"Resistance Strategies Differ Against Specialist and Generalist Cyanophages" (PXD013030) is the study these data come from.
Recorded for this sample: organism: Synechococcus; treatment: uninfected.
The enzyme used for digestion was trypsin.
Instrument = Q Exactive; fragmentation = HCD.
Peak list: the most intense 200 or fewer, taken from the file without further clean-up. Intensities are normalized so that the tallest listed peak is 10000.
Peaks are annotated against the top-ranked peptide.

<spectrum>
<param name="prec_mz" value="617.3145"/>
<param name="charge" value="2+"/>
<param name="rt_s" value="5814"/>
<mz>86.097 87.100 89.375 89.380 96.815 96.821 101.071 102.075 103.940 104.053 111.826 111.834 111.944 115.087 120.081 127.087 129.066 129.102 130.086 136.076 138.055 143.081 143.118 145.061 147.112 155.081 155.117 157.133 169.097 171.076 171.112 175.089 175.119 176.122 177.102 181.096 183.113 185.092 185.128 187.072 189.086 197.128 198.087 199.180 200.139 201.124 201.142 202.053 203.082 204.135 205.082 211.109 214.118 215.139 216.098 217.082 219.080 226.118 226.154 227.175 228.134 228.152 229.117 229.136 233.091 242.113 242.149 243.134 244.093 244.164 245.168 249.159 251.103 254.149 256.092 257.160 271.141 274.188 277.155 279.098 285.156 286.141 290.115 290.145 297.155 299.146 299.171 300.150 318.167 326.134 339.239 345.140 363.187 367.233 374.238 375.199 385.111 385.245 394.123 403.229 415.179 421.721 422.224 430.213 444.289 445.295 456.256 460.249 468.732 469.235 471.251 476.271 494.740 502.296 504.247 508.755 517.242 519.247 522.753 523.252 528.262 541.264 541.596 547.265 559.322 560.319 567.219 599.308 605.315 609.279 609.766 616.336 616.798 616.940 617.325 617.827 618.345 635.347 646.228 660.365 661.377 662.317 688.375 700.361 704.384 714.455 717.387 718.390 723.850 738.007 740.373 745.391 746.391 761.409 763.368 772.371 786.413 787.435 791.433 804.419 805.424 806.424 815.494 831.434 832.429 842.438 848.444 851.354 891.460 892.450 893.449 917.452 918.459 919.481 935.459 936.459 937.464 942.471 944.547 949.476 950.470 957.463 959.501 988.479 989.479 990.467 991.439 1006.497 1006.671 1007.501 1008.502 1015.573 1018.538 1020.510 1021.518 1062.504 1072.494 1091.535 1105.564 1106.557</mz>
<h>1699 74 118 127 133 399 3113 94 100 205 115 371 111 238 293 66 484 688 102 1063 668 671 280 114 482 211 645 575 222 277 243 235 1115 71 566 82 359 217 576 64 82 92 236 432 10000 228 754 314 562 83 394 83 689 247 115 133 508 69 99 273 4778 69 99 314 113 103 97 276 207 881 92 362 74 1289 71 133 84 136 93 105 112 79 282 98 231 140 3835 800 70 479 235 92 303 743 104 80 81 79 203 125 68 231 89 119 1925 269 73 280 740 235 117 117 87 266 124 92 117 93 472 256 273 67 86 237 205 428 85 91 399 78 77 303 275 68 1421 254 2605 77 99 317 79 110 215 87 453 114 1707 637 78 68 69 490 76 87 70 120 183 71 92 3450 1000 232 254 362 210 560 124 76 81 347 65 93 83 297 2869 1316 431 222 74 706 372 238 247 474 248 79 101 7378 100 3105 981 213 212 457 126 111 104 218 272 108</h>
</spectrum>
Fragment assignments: 86.10 (immonium L/I) | 87.10 (immonium L/I isotope) | 101.07 (a1) | 102.08 (a1 isotope) | 104.05 (immonium M) | 129.07 (b1) | 143.12 (internal-VA-CO) | 145.06 (internal-SG) | 171.11 (internal-VA) | 175.12 (y1) | 176.12 (y1 isotope) | 189.09 (internal-TD-CO) | 200.14 (a2) | 201.14 (a2 isotope) | 217.08 (internal-TD) | 219.08 (internal-MS) | 228.13 (b2) | 229.14 (b2 isotope) | 257.16 (y2-NH3) | 274.19 (y2) | 286.14 (internal-DGL) | 290.12 (internal-AMS) | 299.17 (b3) | 430.21 (b4) | 444.29 (y4) | 445.30 (y4 isotope) | 517.24 (b5) | 559.32 (y5) | 660.37 (y6) | 700.36 (y7-NH3) | 717.39 (y7) | 718.39 (y7 isotope) | 786.41 (y8-H2O) | 804.42 (y8) | 805.42 (y8 isotope) | 806.42 (y8 2nd isotope) | 917.45 (y9-H2O) | 918.46 (y9-H2O isotope) | 935.46 (y9) | 936.46 (y9 isotope) | 937.46 (y9 2nd isotope) | 988.48 (y10-H2O) | 989.48 (y10-H2O isotope) | 1006.50 (y10) | 1007.50 (y10 isotope) | 1008.50 (y10 2nd isotope) | 1105.56 (y11)
Assignment: [+57.0215]-AVAMSGTDGLVR
Posterior probability: 85%
Close rivals: another sequence or form - 15%
Modified residues: carbamidomethylation on the N-terminus
Mass error: -3.1 ppm
Bonds covered: 10 of 11
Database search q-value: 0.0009
Neutral mass: 1232.614 Da
Order taken from the database: G9-L10